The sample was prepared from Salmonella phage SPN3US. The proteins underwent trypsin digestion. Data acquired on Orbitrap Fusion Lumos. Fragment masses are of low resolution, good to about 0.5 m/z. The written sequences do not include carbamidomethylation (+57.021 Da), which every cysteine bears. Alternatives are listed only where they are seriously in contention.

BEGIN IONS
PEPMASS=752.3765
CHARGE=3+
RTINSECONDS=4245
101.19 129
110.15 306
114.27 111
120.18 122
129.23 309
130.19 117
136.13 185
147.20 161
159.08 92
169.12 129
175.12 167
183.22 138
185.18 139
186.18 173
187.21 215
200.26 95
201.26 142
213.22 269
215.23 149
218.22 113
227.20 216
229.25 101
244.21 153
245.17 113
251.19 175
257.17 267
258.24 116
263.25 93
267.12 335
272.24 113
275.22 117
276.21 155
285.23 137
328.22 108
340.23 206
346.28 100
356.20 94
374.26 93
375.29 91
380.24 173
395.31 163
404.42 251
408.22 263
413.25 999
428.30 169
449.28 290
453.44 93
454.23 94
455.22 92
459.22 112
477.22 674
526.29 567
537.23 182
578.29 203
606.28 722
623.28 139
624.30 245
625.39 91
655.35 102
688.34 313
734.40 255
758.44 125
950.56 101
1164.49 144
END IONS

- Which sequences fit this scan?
    AGQVLGELDHAPYENALMQAK	98%

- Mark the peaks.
  477.22: y(4) | 526.29: b(6) | 129.23: b(2) or y(1)-H2O | 110.15: H immonium | 257.17: b(3) | 136.13: Y immonium | 147.20: y(1) | 1164.49: y(10) | 758.44: y(7)-NH3 | 218.22: y(2) | 459.22: y(4)-H2O | 655.35: b(7) | 950.56: y(17)++ | 346.28: y(3) | 356.20: b(4)

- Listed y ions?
  y1, y2, y3, y4, y10 and y17.

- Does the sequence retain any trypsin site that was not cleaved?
  None were missed.

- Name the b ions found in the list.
  b3, b4, b6 and b7.

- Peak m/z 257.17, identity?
  The peak at m/z 257.17 is b(3): the first 3 residues (AGQ), charge 1+.